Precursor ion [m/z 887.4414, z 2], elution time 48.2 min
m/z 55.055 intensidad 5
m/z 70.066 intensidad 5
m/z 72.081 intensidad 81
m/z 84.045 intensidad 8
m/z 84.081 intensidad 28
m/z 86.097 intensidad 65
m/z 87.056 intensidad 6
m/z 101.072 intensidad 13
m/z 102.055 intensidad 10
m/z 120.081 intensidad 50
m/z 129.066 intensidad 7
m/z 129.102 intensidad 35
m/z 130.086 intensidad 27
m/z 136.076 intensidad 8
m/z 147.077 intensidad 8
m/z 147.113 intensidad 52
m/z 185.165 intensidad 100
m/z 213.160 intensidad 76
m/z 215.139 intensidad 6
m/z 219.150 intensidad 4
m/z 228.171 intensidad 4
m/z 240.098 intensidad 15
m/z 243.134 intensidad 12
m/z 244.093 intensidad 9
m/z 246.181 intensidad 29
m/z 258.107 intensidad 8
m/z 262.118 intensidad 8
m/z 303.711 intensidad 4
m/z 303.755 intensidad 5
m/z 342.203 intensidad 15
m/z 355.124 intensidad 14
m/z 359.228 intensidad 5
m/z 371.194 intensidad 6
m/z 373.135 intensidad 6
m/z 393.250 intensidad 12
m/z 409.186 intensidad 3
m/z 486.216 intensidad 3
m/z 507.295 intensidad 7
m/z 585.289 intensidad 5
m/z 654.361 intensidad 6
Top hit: VLEQDYDKEFNFVK
Posterior probability: 0.99
PTMs: none | Molecular formula: C82H120N18O26 | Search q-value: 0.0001 | Source protein: Integral membrane protein (FTRO_0031460, A0A3F3H0M9) | Location: 84-97 | Measured neutral mass: 1772.868 Da | Order not fixed by the main ion series: V1-L2, Q4-D5, Y6-E9
Ions assigned:
  72.08 imm(V)
  84.05 imm(E-H2O)
  84.08 imm(K-NH3)
  86.10 imm(L/I)
  87.06 imm(N)
  101.07 imm(Q)
  102.06 imm(E)
  120.08 imm(F)
  129.10 y1-H2O+
  130.09 y1-NH3+
  136.08 imm(Y)
  147.11 y1+
  185.17 a2+
  213.16 b2+
  215.14 LE-CO internal
  228.17 y2-H2O+
  240.10 EQ-H2O internal
  243.13 LE internal
  244.09 QD internal
  246.18 y2+
  258.11 EQ internal
  262.12 FN internal
  342.20 b3+
  355.12 EQD-H2O internal
  371.19 LEQ internal
  373.14 EQD internal
  393.25 y3+
  409.19 FNF internal
  507.30 y4+
  585.29 b5+
  654.36 y5+

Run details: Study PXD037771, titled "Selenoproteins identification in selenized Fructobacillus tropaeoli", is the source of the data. Species sampled: Fructobacillus tropaeoli. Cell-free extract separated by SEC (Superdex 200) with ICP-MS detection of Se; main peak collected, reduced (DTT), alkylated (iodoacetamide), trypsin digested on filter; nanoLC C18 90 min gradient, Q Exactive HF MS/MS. Conditions of this sample: strain: CRL 2034; material: cell-free extract; medium: MRSf; time: 24 h growth; extract: size-exclusion chromatography selenium peak fraction, trypsin digest. The proteins had been digested by trypsin. Setup: Q Exactive HF, HCD.